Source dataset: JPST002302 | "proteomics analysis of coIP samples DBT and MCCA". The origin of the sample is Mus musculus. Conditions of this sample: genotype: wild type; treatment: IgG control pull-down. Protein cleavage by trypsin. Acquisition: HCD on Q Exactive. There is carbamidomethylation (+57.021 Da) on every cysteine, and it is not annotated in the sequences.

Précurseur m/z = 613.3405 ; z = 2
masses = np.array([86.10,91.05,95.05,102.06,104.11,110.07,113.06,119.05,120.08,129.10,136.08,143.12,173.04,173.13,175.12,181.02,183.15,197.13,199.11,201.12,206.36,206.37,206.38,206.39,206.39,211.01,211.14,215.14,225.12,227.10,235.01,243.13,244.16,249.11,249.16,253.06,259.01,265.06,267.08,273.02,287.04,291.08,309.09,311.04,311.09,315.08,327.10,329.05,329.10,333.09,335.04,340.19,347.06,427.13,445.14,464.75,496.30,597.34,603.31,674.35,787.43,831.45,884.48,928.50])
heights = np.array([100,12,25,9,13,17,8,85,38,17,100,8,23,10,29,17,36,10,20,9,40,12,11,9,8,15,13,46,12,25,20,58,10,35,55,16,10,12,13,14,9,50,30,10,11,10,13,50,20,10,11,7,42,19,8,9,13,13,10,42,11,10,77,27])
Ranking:
1. ELVPIAAQ[Deamidated]LDR (0.90)
Mods: deamidation on Q8
Elemental formula: C54H92N14O18
Matched intensity: 26%
Cleavages seen: 6 of 10
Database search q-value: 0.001
From protein: Short-chain specific acyl-CoA dehydrogenase, mitochondrial (Acads, Q07417)
Protein's organism: Mus musculus
Precursor neutral mass: 1224.666 Da
Order taken from the database: E1-L2, A7-D10
Assigned peaks: 86.10: immonium L/I; 102.06: a1; 175.12: y1; 215.14: a2; 225.12: b2-H2O; 243.13: b2; 603.31: y5; 674.35: y6; 787.43: y7; 884.48: y8